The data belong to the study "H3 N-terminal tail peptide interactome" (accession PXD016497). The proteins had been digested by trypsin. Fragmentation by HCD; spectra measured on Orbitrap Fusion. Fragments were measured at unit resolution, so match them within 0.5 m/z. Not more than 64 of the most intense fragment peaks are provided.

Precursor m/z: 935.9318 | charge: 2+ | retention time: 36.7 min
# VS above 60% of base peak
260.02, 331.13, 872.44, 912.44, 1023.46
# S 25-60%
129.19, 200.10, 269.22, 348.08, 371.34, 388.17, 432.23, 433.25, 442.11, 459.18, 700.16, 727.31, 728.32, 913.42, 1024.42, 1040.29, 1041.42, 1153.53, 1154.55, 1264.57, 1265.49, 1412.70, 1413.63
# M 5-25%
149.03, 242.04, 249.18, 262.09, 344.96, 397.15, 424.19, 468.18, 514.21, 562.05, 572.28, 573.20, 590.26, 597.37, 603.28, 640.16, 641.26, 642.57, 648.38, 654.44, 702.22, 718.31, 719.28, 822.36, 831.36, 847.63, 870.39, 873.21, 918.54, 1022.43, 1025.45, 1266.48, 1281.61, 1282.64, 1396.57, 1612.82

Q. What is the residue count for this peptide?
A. The peptide is 17 residues long.

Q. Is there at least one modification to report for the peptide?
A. No, none.

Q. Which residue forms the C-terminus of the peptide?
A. Leucine or isoleucine, L/I.

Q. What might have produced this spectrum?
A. MQAQMQIQGQSGDAQHL (secure, 99%)

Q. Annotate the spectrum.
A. b(2)-18 at 242.04; b(2) at 260.02; y(2) at 269.22; b(3) at 331.13; y(3) at 397.15; b(4)-17 at 442.11; b(4) at 459.18; y(4) at 468.18; b(5)-18 at 572.28; b(5)-17 at 573.20; b(5) at 590.26; y(6) at 640.16; y(12)^2 at 641.26; b(6) at 718.31; y(7) at 727.31; y(7)+i at 728.32; b(7) at 831.36; y(16)^2 or b(16)^2 at 870.39; y(9) at 912.44; y(9)+i at 913.42; y(10)-18 at 1022.43; y(10)-17 at 1023.46; y(10) at 1040.29; y(10)+i at 1041.42; y(11) at 1153.53; y(11)+i at 1154.55; y(12)-17 at 1264.57; y(12)-17+i at 1265.49; y(12) at 1281.61; y(12)+i at 1282.64; y(13) at 1412.70

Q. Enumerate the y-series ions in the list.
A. y2, y3, y4, y6, y7, y9, y10, y11, y12 and y13.

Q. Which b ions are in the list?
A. b2, b3, b4, b5, b6 and b7.